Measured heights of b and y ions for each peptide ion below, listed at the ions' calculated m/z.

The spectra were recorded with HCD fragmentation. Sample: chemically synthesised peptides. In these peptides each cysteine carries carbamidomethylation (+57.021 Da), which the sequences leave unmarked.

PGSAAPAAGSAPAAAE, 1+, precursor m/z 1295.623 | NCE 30
242.114 | 1500 b3
313.151 | 3799 b4
384.188 | 7002 b5
458.225 | 10000 y5
481.241 | 3201 b6
529.262 | 1899 y6
552.278 | 5498 b7
623.315 | 7300 b8
680.336 | 1200 b9
767.368 | 4500 b10
838.405 | 7598 b11
912.442 | 8999 y11
983.479 | 1000 y12
1006.495 | 1500 b13
1077.532 | 2700 b14

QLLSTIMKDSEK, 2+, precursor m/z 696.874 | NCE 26
147.113 | 3572 y1
242.150 | 5713 b2
355.234 | 4285 b3
363.187 | 3572 y3
476.244 | 714 y8^2
478.214 | 1428 y4
519.760 | 1428 y9^2
576.302 | 3572 y10^2
606.309 | 2856 y5
632.844 | 2142 y11^2
737.350 | 5000 y6
850.434 | 2856 y7
951.482 | 4285 y8
1030.560 | 714 b9
1038.514 | 9287 y9
1151.598 | 10000 y10

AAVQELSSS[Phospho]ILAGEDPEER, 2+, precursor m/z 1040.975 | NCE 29
175.119 | 1100 y1
242.150 | 900 b3
304.162 | 900 y2
370.208 | 1000 b4
499.251 | 2100 b5
530.257 | 10000 y4
612.335 | 1300 b6
645.284 | 2300 y5
699.367 | 1100 b7
831.348 | 4700 y7
902.385 | 5400 y8
1015.469 | 3401 y9
1128.553 | 700 y10
1469.616 | 1000 y13

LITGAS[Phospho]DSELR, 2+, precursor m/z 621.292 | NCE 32
175.119 | 4600 y1
227.175 | 10000 b2
288.203 | 3000 y2
328.223 | 900 b3
417.246 | 1100 y3
504.278 | 4199 y4
508.208 | 4700 y9^2
619.305 | 2400 y5
786.303 | 2600 y6
914.362 | 3000 y8
1015.409 | 7002 y9